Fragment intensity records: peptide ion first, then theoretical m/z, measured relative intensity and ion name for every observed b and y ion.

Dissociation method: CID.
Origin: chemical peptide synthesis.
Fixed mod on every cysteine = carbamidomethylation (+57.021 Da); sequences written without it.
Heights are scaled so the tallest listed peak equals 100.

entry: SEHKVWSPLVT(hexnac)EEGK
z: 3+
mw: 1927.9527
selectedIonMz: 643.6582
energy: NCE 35
data:
  - [204.134, 4, "y2"]
  - [532.780, 1, "b9++"]
  - [538.280, 1, "y8++"]
  - [582.314, 1, "b10++"]
  - [854.416, 2, "b7"]
  - [863.420, 100, "b13++"]

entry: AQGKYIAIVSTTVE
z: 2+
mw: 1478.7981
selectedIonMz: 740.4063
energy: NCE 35
data:
  - [247.129, 5, "y2"]
  - [348.177, 4, "y3"]
  - [385.219, 3, "b4"]
  - [449.224, 5, "y4"]
  - [472.782, 4, "b9++"]
  - [516.298, 6, "b10++"]
  - [536.256, 29, "y5"]
  - [548.283, 8, "b5"]
  - [566.822, 2, "b11++"]
  - [617.346, 9, "b12++"]
  - [635.325, 43, "y6"]
  - [640.858, 5, "y12++"]
  - [661.367, 28, "b6"]
  - [666.880, 14, "b13++"]
  - [704.888, 3, "y13++"]
  - [732.404, 9, "b7"]
  - [748.409, 3, "y7"]
  - [819.446, 11, "y8"]
  - [845.488, 88, "b8"]
  - [932.530, 3, "y9"]
  - [944.556, 100, "b9"]
  - [1031.588, 10, "b10"]
  - [1095.593, 1, "y10"]
  - [1132.636, 7, "b11"]
  - [1233.684, 11, "b12"]
  - [1280.710, 4, "y12"]

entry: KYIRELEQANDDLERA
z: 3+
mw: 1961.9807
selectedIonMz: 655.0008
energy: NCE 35
data:
  - [246.156, 3, "y2"]
  - [375.199, 5, "y3"]
  - [402.242, 2, "b6++"]
  - [416.693, 1, "y7++"]
  - [452.212, 2, "y8++"]
  - [466.764, 8, "b7++"]
  - [488.283, 16, "y4"]
  - [516.241, 3, "y9++"]
  - [530.793, 9, "b8++"]
  - [561.351, 2, "b4"]
  - [566.311, 24, "b9++"]
  - [580.763, 1, "y10++"]
  - [603.310, 19, "y5"]
  - [623.333, 16, "b10++"]
  - [637.305, 13, "y11++"]
  - [680.846, 7, "b11++"]
  - [690.393, 2, "b5"]
  - [701.826, 1, "y12++"]
  - [718.337, 19, "y6"]
  - [738.360, 14, "b12++"]
  - [779.876, 7, "y13++"]
  - [794.902, 2, "b13++"]
  - [803.477, 4, "b6"]
  - [832.380, 26, "y7"]
  - [836.418, 29, "y14++"]
  - [859.423, 5, "b14++"]
  - [903.417, 15, "y8"]
  - [917.950, 100, "y15++"]
  - [932.520, 9, "b7"]
  - [937.474, 2, "b15++"]
  - [1031.475, 4, "y9"]
  - [1060.579, 2, "b8"]
  - [1131.616, 2, "b9"]
  - [1160.518, 1, "y10"]

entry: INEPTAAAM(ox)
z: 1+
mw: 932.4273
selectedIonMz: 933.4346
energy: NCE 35
data:
  - [357.177, 2, "b3"]
  - [379.165, 5, "y4"]
  - [454.230, 4, "b4"]
  - [480.212, 2, "y5"]
  - [555.277, 2, "b5"]
  - [577.265, 82, "y6"]
  - [626.314, 32, "b6"]
  - [697.352, 92, "b7"]
  - [706.308, 27, "y7"]
  - [768.389, 100, "b8"]
  - [820.351, 2, "y8"]

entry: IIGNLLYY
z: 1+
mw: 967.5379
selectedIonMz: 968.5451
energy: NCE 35
data:
  - [345.145, 7, "y2"]
  - [398.240, 39, "b4"]
  - [458.229, 4, "y3"]
  - [511.324, 75, "b5"]
  - [571.313, 7, "y4"]
  - [624.408, 89, "b6"]
  - [685.356, 11, "y5"]
  - [742.377, 89, "y6"]
  - [787.471, 100, "b7"]
  - [855.461, 7, "y7"]

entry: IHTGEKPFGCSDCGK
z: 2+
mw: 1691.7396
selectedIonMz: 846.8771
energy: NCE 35
data:
  - [251.150, 13, "b2"]
  - [352.198, 8, "b3"]
  - [364.165, 28, "y3"]
  - [409.219, 2, "b4"]
  - [479.192, 3, "y4"]
  - [514.202, 1, "y9++"]
  - [538.262, 18, "b5"]
  - [566.224, 7, "y5"]
  - [578.250, 2, "y10++"]
  - [642.771, 3, "y11++"]
  - [665.298, 3, "b12++"]
  - [666.357, 25, "b6"]
  - [671.282, 2, "y12++"]
  - [721.806, 60, "y13++"]
  - [726.255, 7, "y6"]
  - [745.314, 6, "b13++"]
  - [763.410, 2, "b7"]
  - [773.824, 14, "b14++"]
  - [783.276, 33, "y7"]
  - [790.335, 31, "y14++"]
  - [910.478, 7, "b8"]
  - [930.344, 5, "y8"]
  - [967.500, 3, "b9"]
  - [1027.397, 100, "y9"]
  - [1127.530, 7, "b10"]
  - [1155.492, 21, "y10"]
  - [1214.562, 4, "b11"]
  - [1284.535, 3, "y11"]
  - [1329.589, 33, "b12"]
  - [1341.556, 26, "y12"]
  - [1442.604, 39, "y13"]
  - [1489.620, 2, "b13"]

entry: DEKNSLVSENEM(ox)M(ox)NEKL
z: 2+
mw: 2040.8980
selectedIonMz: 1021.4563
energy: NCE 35
data:
  - [487.215, 7, "b4"]
  - [503.282, 3, "y4"]
  - [574.247, 7, "b5"]
  - [650.318, 3, "y5"]
  - [687.331, 13, "b6"]
  - [786.399, 43, "b7"]
  - [797.353, 13, "y6"]
  - [827.340, 7, "b14++"]
  - [835.374, 3, "y14++"]
  - [873.431, 7, "b8"]
  - [891.861, 10, "b15++"]
  - [899.422, 27, "y15++"]
  - [926.396, 7, "y7"]
  - [955.909, 20, "b16++"]
  - [963.943, 100, "y16++"]
  - [1002.474, 13, "b9"]
  - [1040.439, 20, "y8"]
  - [1116.517, 7, "b10"]
  - [1169.481, 13, "y9"]
  - [1245.559, 10, "b11"]
  - [1256.513, 93, "y10"]
  - [1355.582, 30, "y11"]
  - [1392.595, 7, "b12"]
  - [1468.666, 7, "y12"]
  - [1555.698, 10, "y13"]
  - [1669.741, 10, "y14"]
  - [1782.716, 7, "b15"]

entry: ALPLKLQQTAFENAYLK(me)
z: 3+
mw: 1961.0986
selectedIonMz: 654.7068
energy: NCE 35
data:
  - [449.737, 3, "y7++"]
  - [532.827, 10, "b10++"]
  - [606.361, 8, "b11++"]
  - [622.356, 3, "y5"]
  - [751.398, 5, "y6"]
  - [844.954, 3, "b15++"]
  - [889.496, 100, "y15++"]
  - [898.467, 12, "y7"]
  - [901.496, 8, "b16++"]

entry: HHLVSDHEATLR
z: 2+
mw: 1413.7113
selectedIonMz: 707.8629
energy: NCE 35
data:
  - [275.125, 29, "b2"]
  - [388.209, 7, "b3"]
  - [460.288, 6, "y4"]
  - [487.278, 6, "b4"]
  - [514.262, 1, "y9++"]
  - [570.804, 5, "y10++"]
  - [574.310, 2, "b5"]
  - [589.330, 3, "y5"]
  - [620.807, 4, "b11++"]
  - [639.333, 100, "y11++"]
  - [689.337, 52, "b6"]
  - [726.389, 40, "y6"]
  - [826.395, 2, "b7"]
  - [841.416, 5, "y7"]
  - [928.448, 34, "y8"]
  - [955.438, 6, "b8"]
  - [1027.517, 44, "y9"]
  - [1127.523, 1, "b10"]
  - [1140.601, 74, "y10"]
  - [1240.607, 5, "b11"]
  - [1277.660, 2, "y11"]

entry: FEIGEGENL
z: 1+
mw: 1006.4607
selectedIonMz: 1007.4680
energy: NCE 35
data:
  - [390.202, 4, "b3"]
  - [432.209, 3, "y4"]
  - [447.224, 3, "b4"]
  - [561.251, 8, "y5"]
  - [576.266, 19, "b5"]
  - [618.273, 55, "y6"]
  - [633.288, 8, "b6"]
  - [731.357, 100, "y7"]
  - [762.330, 53, "b7"]
  - [860.400, 3, "y8"]
  - [876.373, 47, "b8"]

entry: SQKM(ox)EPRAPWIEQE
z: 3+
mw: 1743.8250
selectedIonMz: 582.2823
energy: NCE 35
data:
  - [276.119, 8, "y2"]
  - [405.162, 5, "y3"]
  - [437.216, 2, "b7++"]
  - [472.735, 2, "b8++"]
  - [491.228, 21, "b4"]
  - [514.762, 2, "y8++"]
  - [518.246, 5, "y4"]
  - [521.261, 2, "b9++"]
  - [563.288, 2, "y9++"]
  - [614.301, 13, "b10++"]
  - [620.271, 1, "b5"]
  - [670.843, 44, "b11++"]
  - [704.325, 3, "y5"]
  - [717.324, 2, "b6"]
  - [735.364, 100, "b12++"]
  - [765.375, 1, "y12++"]
  - [799.393, 38, "b13++"]
  - [801.378, 3, "y6"]

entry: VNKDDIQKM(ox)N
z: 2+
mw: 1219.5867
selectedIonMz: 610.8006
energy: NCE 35
data:
  - [214.119, 3, "b2"]
  - [280.096, 12, "y2"]
  - [325.171, 3, "y5++"]
  - [342.214, 8, "b3"]
  - [408.191, 31, "y3"]
  - [440.197, 7, "y7++"]
  - [457.241, 24, "b4"]
  - [471.256, 5, "b8++"]
  - [504.245, 75, "y8++"]
  - [536.250, 53, "y4"]
  - [544.774, 100, "b9++"]
  - [561.266, 66, "y9++"]
  - [572.267, 64, "b5"]
  - [649.334, 31, "y5"]
  - [685.352, 29, "b6"]
  - [764.361, 24, "y6"]
  - [813.410, 27, "b7"]
  - [879.388, 37, "y7"]
  - [941.505, 49, "b8"]
  - [1007.483, 15, "y8"]

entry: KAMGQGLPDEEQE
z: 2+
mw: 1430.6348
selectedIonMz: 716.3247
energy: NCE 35
data:
  - [276.119, 3, "y2"]
  - [331.180, 2, "b3"]
  - [388.201, 2, "b4"]
  - [405.162, 1, "y3"]
  - [516.260, 6, "b5"]
  - [534.204, 1, "y4"]
  - [573.281, 2, "b6"]
  - [578.769, 4, "b11++"]
  - [642.798, 29, "b12++"]
  - [686.365, 100, "b7"]
  - [746.284, 86, "y6"]
  - [783.418, 2, "b8"]
  - [859.368, 2, "y7"]
  - [898.445, 4, "b9"]
  - [916.389, 7, "y8"]
  - [1027.488, 10, "b10"]
  - [1101.469, 5, "y10"]
  - [1156.530, 15, "b11"]
  - [1232.510, 2, "y11"]
  - [1284.589, 2, "b12"]